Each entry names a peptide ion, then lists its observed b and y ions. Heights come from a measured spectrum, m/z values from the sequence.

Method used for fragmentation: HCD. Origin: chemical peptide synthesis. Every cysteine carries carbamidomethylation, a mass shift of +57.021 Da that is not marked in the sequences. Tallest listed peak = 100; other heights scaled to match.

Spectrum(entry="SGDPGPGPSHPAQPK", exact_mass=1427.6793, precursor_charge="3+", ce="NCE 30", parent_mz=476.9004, mz=np.array([145.061, 244.166, 260.088, 270.661, 357.140, 372.224, 414.162, 431.233, 459.743, 508.270, 536.780, 540.314, 585.307, 642.820, 671.331, 677.373, 861.458, 918.479, 1015.532, 1072.553]), intensity=np.array([27, 24, 39, 11, 2, 2, 3, 8, 11, 70, 66, 27, 100, 3, 2, 3, 8, 5, 2, 3]), ion=["b(2)", "y(2)", "b(3)", "y(5)++", "b(4)", "y(3)", "b(5)", "y(8)++", "y(9)++", "y(10)++", "y(11)++", "y(5)", "y(12)++", "y(13)++", "y(14)++", "y(6)", "y(8)", "y(9)", "y(10)", "y(11)"])

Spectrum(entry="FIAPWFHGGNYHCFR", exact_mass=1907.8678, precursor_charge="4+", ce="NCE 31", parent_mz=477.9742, mz=np.array([175.119, 261.160, 310.142, 322.187, 383.167, 391.674, 432.189, 477.206, 482.218, 494.216, 505.717, 526.567, 550.246, 574.246, 619.277, 647.780, 740.820, 782.340, 789.346, 896.383, 953.405, 1010.426, 1147.485]), intensity=np.array([8, 26, 9, 9, 12, 4, 4, 2, 35, 19, 42, 99, 28, 100, 24, 72, 55, 7, 22, 2, 10, 39, 8]), ion=["y(1)", "b(2)", "y(4)++", "y(2)", "y(9)+++", "y(5)++", "y(10)+++", "y(7)++", "y(3)", "y(11)+++", "y(8)++", "y(12)+++", "y(13)+++", "y(9)++", "y(4)", "y(10)++", "y(11)++", "y(5)", "y(12)++", "y(6)", "y(7)", "y(8)", "y(9)"])

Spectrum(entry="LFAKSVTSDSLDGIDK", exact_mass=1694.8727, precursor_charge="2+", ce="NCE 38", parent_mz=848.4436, mz=np.array([147.113, 261.160, 262.140, 332.197, 375.224, 432.245, 460.292, 518.769, 547.272, 646.392, 660.356, 682.849, 747.388, 862.415, 949.447, 1050.495, 1149.563, 1236.595, 1364.690]), intensity=np.array([49, 96, 95, 11, 14, 100, 5, 4, 35, 5, 13, 4, 31, 15, 22, 31, 10, 34, 4]), ion=["y(1)", "b(2)", "y(2)", "b(3)", "y(3)", "y(4)", "b(4)", "b(10)++", "y(5)", "b(6)", "y(6)", "y(13)++", "y(7)", "y(8)", "y(9)", "y(10)", "y(11)", "y(12)", "y(13)"])

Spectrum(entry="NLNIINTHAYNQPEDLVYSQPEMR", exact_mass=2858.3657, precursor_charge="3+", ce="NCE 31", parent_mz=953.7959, mz=np.array([175.119, 228.134, 306.159, 342.177, 435.202, 532.255, 568.345, 634.823, 660.313, 698.852, 732.345, 747.345, 796.375, 869.413, 910.409, 920.495, 925.955, 991.532, 1009.477, 1038.976, 1089.500, 1122.561, 1154.595, 1203.063, 1237.588, 1259.605, 1268.638, 1316.627, 1366.631, 1396.697, 1463.683, 1705.785, 1868.848, 1939.885]), intensity=np.array([11, 58, 20, 31, 2, 45, 3, 2, 14, 4, 3, 50, 1, 3, 100, 4, 2, 7, 40, 2, 1, 18, 7, 1, 15, 1, 9, 3, 6, 23, 27, 2, 3, 1]), ion=["y(1)", "b(2)", "y(2)", "b(3)", "y(3)", "y(4)", "b(5)", "b(11)++", "y(5)", "b(12)++", "y(12)++", "y(6)", "y(13)++", "b(15)++", "y(7)", "b(8)", "b(16)++", "b(9)", "y(8)", "y(17)++", "y(18)++", "y(9)", "b(10)", "y(20)++", "y(10)", "y(21)++", "b(11)", "y(22)++", "y(11)", "b(12)", "y(12)", "y(14)", "y(15)", "y(16)"])

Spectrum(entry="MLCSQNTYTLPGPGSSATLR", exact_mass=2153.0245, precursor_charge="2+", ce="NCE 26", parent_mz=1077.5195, mz=np.array([175.119, 405.162, 460.288, 547.320, 620.253, 734.296, 788.426, 835.344, 845.448, 942.500, 955.457, 998.407, 1055.584, 1099.455, 1156.632, 1212.539, 1319.695, 1420.743, 1534.786]), intensity=np.array([2, 3, 2, 2, 3, 2, 4, 3, 4, 100, 2, 3, 14, 4, 13, 8, 6, 3, 3]), ion=["y(1)", "b(3)", "y(4)", "y(5)", "b(5)", "b(6)", "y(8)", "b(7)", "y(9)", "y(10)", "y(18)++", "b(8)", "y(11)", "b(9)", "y(12)", "b(10)", "y(13)", "y(14)", "y(15)"])

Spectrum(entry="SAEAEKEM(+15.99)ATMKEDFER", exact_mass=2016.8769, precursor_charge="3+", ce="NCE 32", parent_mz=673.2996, mz=np.array([159.076, 175.119, 226.119, 288.119, 304.162, 359.156, 373.172, 412.201, 446.689, 451.230, 477.721, 482.208, 488.199, 528.245, 532.732, 563.763, 566.257, 616.294, 637.281, 662.300, 695.299, 701.802, 726.821, 745.336, 765.850, 784.334, 823.394, 830.371, 865.890, 892.372, 922.390, 930.411, 954.435, 965.930, 1055.483, 1064.456, 1126.520, 1195.497, 1273.555, 1402.598]), intensity=np.array([100, 39, 2, 46, 5, 15, 2, 18, 2, 45, 10, 2, 6, 11, 4, 5, 28, 3, 10, 2, 72, 16, 1, 7, 36, 5, 47, 25, 42, 2, 10, 32, 29, 3, 17, 3, 13, 2, 3, 2]), ion=["b(2)", "y(1)", "y(3)++", "b(3)", "y(2)", "b(4)", "b(7)++", "y(6)++", "b(8)++", "y(3)", "y(7)++", "b(9)++", "b(5)", "y(8)++", "b(10)++", "y(9)++", "y(4)", "b(6)", "y(10)++", "b(12)++", "y(5)", "y(11)++", "b(13)++", "b(7)", "y(12)++", "b(14)++", "y(6)", "y(13)++", "y(14)++", "b(8)", "b(16)++", "y(15)++", "y(7)", "y(16)++", "y(8)", "b(10)", "y(9)", "b(11)", "y(10)", "y(11)"])

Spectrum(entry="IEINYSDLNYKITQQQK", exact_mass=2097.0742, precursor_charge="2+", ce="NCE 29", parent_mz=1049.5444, mz=np.array([147.113, 243.134, 275.171, 403.230, 470.261, 531.289, 632.336, 633.324, 745.420, 814.918, 871.939, 873.515, 928.481, 993.002, 1036.579, 1150.621, 1225.573, 1263.706, 1378.733, 1465.765, 1466.753, 1628.828, 1695.859]), intensity=np.array([15, 78, 16, 16, 36, 13, 68, 22, 36, 52, 85, 31, 100, 32, 15, 33, 16, 32, 35, 71, 40, 29, 12]), ion=["y(1)", "b(2)", "y(2)", "y(3)", "b(4)", "y(4)", "y(5)", "b(5)", "y(6)", "y(13)++", "y(14)++", "y(7)", "y(15)++", "y(16)++", "y(8)", "y(9)", "b(10)", "y(10)", "y(11)", "y(12)", "b(12)", "y(13)", "b(14)"])

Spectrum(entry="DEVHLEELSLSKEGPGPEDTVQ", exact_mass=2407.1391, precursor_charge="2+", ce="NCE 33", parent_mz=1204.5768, mz=np.array([147.076, 245.077, 246.145, 344.145, 481.204, 594.288, 688.315, 722.352, 723.331, 745.336, 842.389, 843.415, 852.373, 899.411, 909.449, 965.457, 973.971, 1028.453, 1031.484, 1033.008, 1052.490, 1082.008, 1131.542, 1156.548, 1165.573, 1243.580, 1252.606, 1356.664, 1380.701, 1443.696]), intensity=np.array([5, 14, 2, 2, 100, 53, 8, 1, 41, 2, 26, 10, 45, 27, 3, 33, 3, 5, 8, 8, 12, 6, 5, 8, 4, 13, 4, 3, 2, 6]), ion=["y(1)", "b(2)", "y(2)", "b(3)", "b(4)", "b(5)", "y(6)", "y(14)++", "b(6)", "y(7)", "y(8)", "y(16)++", "b(7)", "y(9)", "b(17)++", "b(8)", "b(18)++", "y(10)", "b(19)++", "y(19)++", "b(9)", "b(20)++", "b(21)++", "y(11)", "b(10)", "y(12)", "b(11)", "y(13)", "b(12)", "y(14)"])

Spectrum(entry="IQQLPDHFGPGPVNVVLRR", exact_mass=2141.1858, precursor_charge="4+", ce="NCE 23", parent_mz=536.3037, mz=np.array([175.119, 242.150, 369.565, 370.208, 416.719, 483.293, 490.253, 518.764, 553.843, 553.974, 582.354, 591.669, 634.355, 655.888, 677.041, 724.418, 830.458, 832.431]), intensity=np.array([1, 48, 1, 10, 2, 9, 2, 2, 7, 52, 17, 34, 100, 10, 23, 4, 20, 1]), ion=["y(1)", "b(2)", "y(10)+++", "b(3)", "b(7)++", "b(4)", "b(8)++", "b(9)++", "y(10)++", "y(15)+++", "y(11)++", "y(16)+++", "y(17)+++", "y(12)++", "y(18)+++", "y(13)++", "y(15)++", "b(7)"])

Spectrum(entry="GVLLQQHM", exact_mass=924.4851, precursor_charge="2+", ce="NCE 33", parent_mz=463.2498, mz=np.array([150.058, 157.097, 270.181, 287.117, 328.663, 385.205, 415.176, 543.234, 656.318, 769.403]), intensity=np.array([2, 47, 40, 100, 3, 6, 24, 39, 84, 52]), ion=["y(1)", "b(2)", "b(3)", "y(2)", "y(5)++", "y(6)++", "y(3)", "y(4)", "y(5)", "y(6)"])

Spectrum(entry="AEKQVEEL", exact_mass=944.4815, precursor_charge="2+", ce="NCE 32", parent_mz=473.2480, mz=np.array([132.102, 201.087, 261.145, 329.182, 457.241, 556.309, 685.352, 745.409, 814.394]), intensity=np.array([100, 32, 7, 16, 42, 35, 24, 30, 13]), ion=["y(1)", "b(2)", "y(2)", "b(3)", "b(4)", "b(5)", "b(6)", "y(6)", "b(7)"])

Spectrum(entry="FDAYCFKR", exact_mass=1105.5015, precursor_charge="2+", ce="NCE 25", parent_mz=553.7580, mz=np.array([175.119, 263.103, 303.214, 305.660, 334.140, 387.192, 422.710, 450.282, 480.224, 497.203, 610.313, 657.234, 773.376, 804.302, 844.413, 959.440]), intensity=np.array([12, 43, 4, 2, 25, 9, 100, 11, 37, 3, 38, 2, 31, 1, 39, 18]), ion=["y(1)", "b(2)", "y(2)", "y(4)++", "b(3)", "y(5)++", "y(6)++", "y(3)", "y(7)++", "b(4)", "y(4)", "b(5)", "y(5)", "b(6)", "y(6)", "y(7)"])

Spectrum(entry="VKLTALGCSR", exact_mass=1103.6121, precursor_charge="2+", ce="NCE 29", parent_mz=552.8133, mz=np.array([175.119, 228.171, 341.255, 422.182, 479.203, 503.279, 513.340, 592.287, 626.424, 663.324, 764.372, 877.456, 1005.551]), intensity=np.array([5, 30, 14, 1, 22, 29, 3, 20, 3, 27, 67, 100, 1]), ion=["y(1)", "b(2)", "b(3)", "y(3)", "y(4)", "y(9)++", "b(5)", "y(5)", "b(6)", "y(6)", "y(7)", "y(8)", "y(9)"])

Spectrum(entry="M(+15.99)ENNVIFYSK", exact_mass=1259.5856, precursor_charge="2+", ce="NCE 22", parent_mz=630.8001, mz=np.array([147.113, 234.145, 277.085, 391.128, 397.208, 505.171, 544.277, 604.240, 657.361, 717.324, 756.429, 864.392, 870.472, 984.515, 1027.455, 1113.557, 1114.487]), intensity=np.array([11, 48, 34, 12, 50, 9, 100, 48, 73, 29, 23, 18, 25, 63, 15, 14, 6]), ion=["y(1)", "y(2)", "b(2)", "b(3)", "y(3)", "b(4)", "y(4)", "b(5)", "y(5)", "b(6)", "y(6)", "b(7)", "y(7)", "y(8)", "b(8)", "y(9)", "b(9)"])